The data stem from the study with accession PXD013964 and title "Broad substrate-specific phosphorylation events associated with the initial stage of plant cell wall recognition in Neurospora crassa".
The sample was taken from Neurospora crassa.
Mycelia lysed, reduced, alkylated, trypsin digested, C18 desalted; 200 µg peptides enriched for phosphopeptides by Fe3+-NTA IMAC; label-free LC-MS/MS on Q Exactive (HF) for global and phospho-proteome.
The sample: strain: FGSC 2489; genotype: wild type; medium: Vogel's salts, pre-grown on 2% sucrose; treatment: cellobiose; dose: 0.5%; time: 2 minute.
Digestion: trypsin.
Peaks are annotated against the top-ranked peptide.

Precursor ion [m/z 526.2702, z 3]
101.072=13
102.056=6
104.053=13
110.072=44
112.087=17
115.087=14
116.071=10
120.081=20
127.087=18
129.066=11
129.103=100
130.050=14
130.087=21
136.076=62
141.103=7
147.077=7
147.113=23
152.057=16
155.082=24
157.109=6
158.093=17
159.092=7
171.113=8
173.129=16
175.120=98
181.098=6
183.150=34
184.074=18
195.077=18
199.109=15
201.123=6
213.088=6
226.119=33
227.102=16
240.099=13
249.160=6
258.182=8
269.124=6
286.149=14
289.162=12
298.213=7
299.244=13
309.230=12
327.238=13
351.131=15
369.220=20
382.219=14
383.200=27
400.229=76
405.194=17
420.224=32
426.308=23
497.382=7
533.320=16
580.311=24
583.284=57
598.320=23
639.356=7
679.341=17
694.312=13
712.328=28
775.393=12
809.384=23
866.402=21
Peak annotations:
| m/z | ion |
|---|---|
| 102.056 | E immonium |
| 112.087 | R-NH3 immonium |
| 136.076 | Y immonium |
| 157.109 | y1-H2O |
| 158.093 | y1-NH3 |
| 175.120 | y1 |
| 405.194 | y7²⁺ |
| 420.224 | y4 |
| 580.311 | b6-H2O |
| 583.284 | y5 |
| 598.320 | b6 |
| 694.312 | y6-H2O |
| 712.328 | y6 |
| 809.384 | y7 |
| 866.402 | y8 |
Best match: KAEAPTLGPEYSGTR
Assignment confidence: 0.99
Modifications: none
Error: -0.3 ppm
Explained intensity: 34%
Backbone bonds with an ion: 7 of 14
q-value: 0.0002
Source protein: Protein bfr2 (bfr2, Q7S6P8)
Protein positions: 65-79
Species: Neurospora crassa
Neutral mass: 1575.789 Da
Order not shown by the fragments: K1-T6, S12-T14